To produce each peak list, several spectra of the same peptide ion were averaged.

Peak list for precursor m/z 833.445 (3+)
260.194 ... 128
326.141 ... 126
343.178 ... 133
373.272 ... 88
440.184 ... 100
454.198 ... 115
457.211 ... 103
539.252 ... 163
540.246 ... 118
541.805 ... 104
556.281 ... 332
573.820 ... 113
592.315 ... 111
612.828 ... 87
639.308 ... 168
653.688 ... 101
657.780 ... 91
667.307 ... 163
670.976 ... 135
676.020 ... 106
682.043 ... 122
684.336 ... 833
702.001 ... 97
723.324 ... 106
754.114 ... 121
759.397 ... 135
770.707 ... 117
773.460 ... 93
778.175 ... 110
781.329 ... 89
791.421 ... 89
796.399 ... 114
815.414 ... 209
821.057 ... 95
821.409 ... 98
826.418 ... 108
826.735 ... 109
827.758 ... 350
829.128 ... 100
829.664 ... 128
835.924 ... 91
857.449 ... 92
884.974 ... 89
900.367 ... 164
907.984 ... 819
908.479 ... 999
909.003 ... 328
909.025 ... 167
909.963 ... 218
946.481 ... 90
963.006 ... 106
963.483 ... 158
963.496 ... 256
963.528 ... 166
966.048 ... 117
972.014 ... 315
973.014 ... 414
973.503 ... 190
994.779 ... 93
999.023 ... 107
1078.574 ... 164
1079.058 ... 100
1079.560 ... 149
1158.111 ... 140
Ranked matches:
- WGVNVQPLSGSPANFHVYTALLK (good)
Chemical formula: C117H176N30O31 | Monoisotopic mass: 2497.3118 Da | Explained intensity: 49% | Cleavages seen: 7 of 22 | Residues whose order the peaks leave open: W1-V3, P7-S9, G10-A20, L22-K23
Annotation: 260.194 y2 | 343.178 b3 | 373.272 y3 | 440.184 b4-NH3 | 457.211 b4 | 539.252 b5-NH3 | 540.246 b5-NH3 13C | 556.281 b5 | 667.307 b6-NH3 | 684.336 b6 | 759.397 y14²⁺ | 827.758 parent-NH3³⁺ | 907.984 y17²⁺ | 908.479 y17²⁺ 13C | 963.006 y18-H2O²⁺ | 963.496 b9-H2O | 972.014 y18²⁺ | 1078.574 y20²⁺ | 1079.058 y20²⁺ 13C | 1079.560 y20²⁺ 13C2

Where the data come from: Organism(s): Zea mays. Fragmentation was carried out by CID.